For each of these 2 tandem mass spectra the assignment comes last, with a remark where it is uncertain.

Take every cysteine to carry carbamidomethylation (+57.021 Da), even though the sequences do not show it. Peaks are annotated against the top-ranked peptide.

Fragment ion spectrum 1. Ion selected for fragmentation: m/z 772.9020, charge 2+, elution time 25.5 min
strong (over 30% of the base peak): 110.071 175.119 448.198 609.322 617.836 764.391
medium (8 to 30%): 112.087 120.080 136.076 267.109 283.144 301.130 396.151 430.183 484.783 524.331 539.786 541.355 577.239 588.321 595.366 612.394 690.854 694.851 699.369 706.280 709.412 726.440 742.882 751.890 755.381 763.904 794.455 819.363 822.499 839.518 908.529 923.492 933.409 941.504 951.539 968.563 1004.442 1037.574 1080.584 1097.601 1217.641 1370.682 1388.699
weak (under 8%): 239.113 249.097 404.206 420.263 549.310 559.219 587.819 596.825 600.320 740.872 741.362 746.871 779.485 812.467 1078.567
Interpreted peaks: 110.071 = imm. H; 112.087 = imm. R-NH3; 120.080 = imm. F; 136.076 = imm. Y; 175.119 = y1; 239.113 = int. HE-CO; 249.097 = int. HE-H2O; 267.109 = int. HE; 283.144 = a2; 301.130 = int. YH; 396.151 = int. HEE; 420.263 = y7++; 430.183 = b3-H2O; 448.198 = b3; 484.783 = y8++; 524.331 = y4-NH3; 541.355 = y4; 549.310 = y9++; 577.239 = b4; 595.366 = y5-NH3; 609.322 = y10-NH3++; 612.394 = y5; 617.836 = y10++; 690.854 = y11-NH3++; 699.369 = y11++; 706.280 = b5; 709.412 = y6-NH3; 726.440 = y6; 763.904 = precursor-H2O++; 764.391 = precursor-NH3++; 819.363 = b6; 822.499 = y7-NH3; 839.518 = y7; 933.409 = b7; 951.539 = y8-NH3; 968.563 = y8; 1004.442 = b8; 1080.584 = y9-NH3; 1097.601 = y9; 1217.641 = y10-NH3; 1370.682 = b11
Proposed sequence: FYHEELNAPIRR
Estimated confidence: secure, 99%
Elemental formula: C70H105N21O19
Neutral mass: 1543.789 Da

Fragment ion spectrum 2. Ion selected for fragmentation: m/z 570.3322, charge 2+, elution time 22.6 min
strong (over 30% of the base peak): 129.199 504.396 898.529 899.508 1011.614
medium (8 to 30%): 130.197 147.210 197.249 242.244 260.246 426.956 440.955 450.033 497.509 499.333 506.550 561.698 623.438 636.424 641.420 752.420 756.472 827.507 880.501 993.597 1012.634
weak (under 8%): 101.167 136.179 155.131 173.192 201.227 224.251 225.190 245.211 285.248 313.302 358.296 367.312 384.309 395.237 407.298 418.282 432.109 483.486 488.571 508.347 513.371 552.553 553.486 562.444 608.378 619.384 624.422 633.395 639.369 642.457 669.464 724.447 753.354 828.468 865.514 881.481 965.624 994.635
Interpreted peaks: none
Proposed sequence: KLAADHPFLK
Estimated confidence: uncertain, 60%
Competing matches: other (uncertain, 40%)
Neutral mass: 1138.650 Da

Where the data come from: Spectra were acquired by HCD fragmentation. Material: synthetic peptides.